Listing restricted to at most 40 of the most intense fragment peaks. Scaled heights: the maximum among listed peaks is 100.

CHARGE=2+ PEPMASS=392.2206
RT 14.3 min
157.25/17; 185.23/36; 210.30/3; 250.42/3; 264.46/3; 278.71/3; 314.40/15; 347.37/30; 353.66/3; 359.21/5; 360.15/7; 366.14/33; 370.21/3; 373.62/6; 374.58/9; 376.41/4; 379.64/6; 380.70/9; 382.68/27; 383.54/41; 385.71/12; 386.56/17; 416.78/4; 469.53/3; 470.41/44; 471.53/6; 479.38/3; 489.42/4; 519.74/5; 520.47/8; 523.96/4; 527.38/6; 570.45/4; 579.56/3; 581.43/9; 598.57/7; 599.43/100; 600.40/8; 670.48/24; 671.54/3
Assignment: LAEPYGK[Label:13C(6)]
Estimated confidence: 99%
Mass error: -0.4 ppm | From protein: Matrin-3 (MATR3, P43243) | Location: 516-522 | Organism: Homo sapiens | Measured neutral mass: 782.427 Da
Peak assignments: 157.25 -> a2; 185.23 -> b2; 210.30 -> y2; 314.40 -> b3; 383.54 -> p-H2O(2+); 470.41 -> y4; 471.53 -> y4 isotope; 581.43 -> y5-H2O; 599.43 -> y5; 600.40 -> y5 isotope; 670.48 -> y6; 671.54 -> y6 isotope

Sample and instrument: The specimen is from Homo sapiens. Recorded for this sample: strain: HCT116; material: cells; treatment: anti-FLAG immunoprecipitation (iChIP of p16INK4A locus). Proteins were digested with trypsin. MS2 spectra: CID, acquired on LTQ Orbitrap Velos. Fragment tolerance: 0.5 m/z.